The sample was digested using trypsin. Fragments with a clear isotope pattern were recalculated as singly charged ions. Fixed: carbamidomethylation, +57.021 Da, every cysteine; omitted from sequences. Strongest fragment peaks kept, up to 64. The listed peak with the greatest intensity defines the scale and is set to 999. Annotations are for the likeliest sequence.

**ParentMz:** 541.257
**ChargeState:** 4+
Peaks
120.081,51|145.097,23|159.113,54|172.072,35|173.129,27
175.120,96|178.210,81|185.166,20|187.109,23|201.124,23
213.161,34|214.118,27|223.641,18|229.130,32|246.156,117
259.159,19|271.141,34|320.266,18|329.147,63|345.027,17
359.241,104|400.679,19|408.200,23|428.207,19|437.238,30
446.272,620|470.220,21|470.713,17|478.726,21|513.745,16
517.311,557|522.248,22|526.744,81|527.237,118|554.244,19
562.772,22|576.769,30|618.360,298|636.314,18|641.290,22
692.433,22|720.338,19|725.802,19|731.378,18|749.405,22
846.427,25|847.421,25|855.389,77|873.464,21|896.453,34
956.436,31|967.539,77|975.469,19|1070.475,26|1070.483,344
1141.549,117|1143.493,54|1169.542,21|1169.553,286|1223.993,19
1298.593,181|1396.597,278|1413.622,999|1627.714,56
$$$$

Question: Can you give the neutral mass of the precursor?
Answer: 2160.999 Da, obtained as 4 × (m/z − 1.00728).

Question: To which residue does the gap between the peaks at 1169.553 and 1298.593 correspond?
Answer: Gap: 129.040 | Match: glutamate (E) | Residue mass: 129.043

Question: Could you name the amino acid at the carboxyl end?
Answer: Arginine [R].

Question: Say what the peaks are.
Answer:
m/z 175.120: y1 +R
m/z 246.156: y2 +A
m/z 359.241: y3 +I
m/z 446.272: y4 +S
m/z 223.641: y4^2
m/z 517.311: y5 +A
m/z 259.159: y5^2
m/z 618.360: y6 +T
m/z 749.405: y7 +M
m/z 172.072: b2 +NG
m/z 271.141: b3 +V
m/z 408.200: b4 +H
m/z 855.389: b7 +YHF
m/z 956.436: b8 +T
m/z 478.726: b8^2
m/z 1070.483: b9 +N
m/z 1169.553: b10 +V
m/z 1298.593: b11 +E
m/z 1413.622: b12 +D
m/z 229.130: y2-NH3
m/z 526.744: b9-H2O^2
m/z 527.237: b9-NH3^2
m/z 576.769: b10-NH3^2
m/z 641.290: b11-NH3^2
m/z 1396.597: b12-NH3
m/z 1627.714: b14-H2O
m/z 173.129: int(SI-CO)
m/z 201.124: int(SI)
m/z 214.118: int(NV)
m/z 120.081: immonium F

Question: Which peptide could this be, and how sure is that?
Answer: NGVHYHFTNVEDMTASIAR (99%)

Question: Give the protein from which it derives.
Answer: guanylate kinase (LOC113496570, A0A7E5VTJ5, Trichoplusia ni), residues 51 to 69.

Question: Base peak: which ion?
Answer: Assignment for m/z 1413.622: b12, i.e. the first 12 residues (NGVHYHFTNVED), charge 1+.

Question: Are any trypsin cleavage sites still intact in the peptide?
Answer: No site was missed.

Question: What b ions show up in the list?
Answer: b2, b3, b4, b7, b8, b9, b10, b11 and b12.